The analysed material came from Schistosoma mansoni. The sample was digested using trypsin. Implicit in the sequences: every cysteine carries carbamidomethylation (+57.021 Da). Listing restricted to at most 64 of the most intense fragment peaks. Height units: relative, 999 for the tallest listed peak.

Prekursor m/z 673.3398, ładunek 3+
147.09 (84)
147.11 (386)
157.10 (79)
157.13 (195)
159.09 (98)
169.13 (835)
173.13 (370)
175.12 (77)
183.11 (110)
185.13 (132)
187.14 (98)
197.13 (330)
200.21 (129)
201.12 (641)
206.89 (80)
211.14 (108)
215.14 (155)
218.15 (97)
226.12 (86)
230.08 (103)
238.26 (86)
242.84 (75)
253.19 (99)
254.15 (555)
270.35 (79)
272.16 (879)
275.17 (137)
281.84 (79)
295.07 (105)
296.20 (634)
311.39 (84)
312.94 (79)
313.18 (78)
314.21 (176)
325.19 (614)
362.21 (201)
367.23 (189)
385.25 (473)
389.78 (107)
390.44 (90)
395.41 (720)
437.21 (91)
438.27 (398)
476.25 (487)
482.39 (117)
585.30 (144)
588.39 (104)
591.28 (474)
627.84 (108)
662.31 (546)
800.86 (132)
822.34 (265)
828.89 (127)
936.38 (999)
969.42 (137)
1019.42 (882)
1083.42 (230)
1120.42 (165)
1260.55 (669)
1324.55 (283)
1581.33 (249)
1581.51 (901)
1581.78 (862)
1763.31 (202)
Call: ISLALPVGAIM[Oxidation]NCADNSGAK (prob. 99%)
Modified residues: oxidation on M11
Elemental formula: C84H144N24O29S2
Theoretical neutral mass: 2016.9972 Da
Mass error: +0.2 ppm
Intensity explained: 56%
From protein: Large ribosomal subunit protein uL14 (G4V5P5)
Location: 16-35
Measured neutral mass: 2016.998 Da
Residues the ladder does not order: I1-S2, L5-V7, G8-I10
What each peak is:
147.09 (84) none
147.11 (386) y_1
157.10 (79) none
157.13 (195) none
159.09 (98) none
169.13 (835) none
173.13 (370) a_2
175.12 (77) none
183.11 (110) b_2-18
185.13 (132) none
187.14 (98) none
197.13 (330) none
200.21 (129) none
201.12 (641) b_2
206.89 (80) none
211.14 (108) none
215.14 (155) none
218.15 (97) y_2
226.12 (86) none
230.08 (103) none
238.26 (86) none
242.84 (75) none
253.19 (99) none
254.15 (555) int PVG
270.35 (79) none
272.16 (879) int SLA
275.17 (137) y_3
281.84 (79) none
295.07 (105) none
296.20 (634) b_3-18
311.39 (84) none
312.94 (79) none
313.18 (78) none
314.21 (176) b_3
325.19 (614) int PVGA
362.21 (201) y_4
367.23 (189) b_4-18
385.25 (473) b_4
389.78 (107) none
390.44 (90) none
395.41 (720) none
437.21 (91) none
438.27 (398) int PVGAI
476.25 (487) y_5
482.39 (117) none
585.30 (144) int PVGAIM[Oxidation]
588.39 (104) none
591.28 (474) y_6
627.84 (108) none
662.31 (546) y_7
800.86 (132) none
822.34 (265) y_8
828.89 (127) none
936.38 (999) y_9
969.42 (137) none
1019.42 (882) y_10-64
1083.42 (230) y_10
1120.42 (165) none
1260.55 (669) none
1324.55 (283) y_13
1581.33 (249) none
1581.51 (901) none
1581.78 (862) none
1763.31 (202) none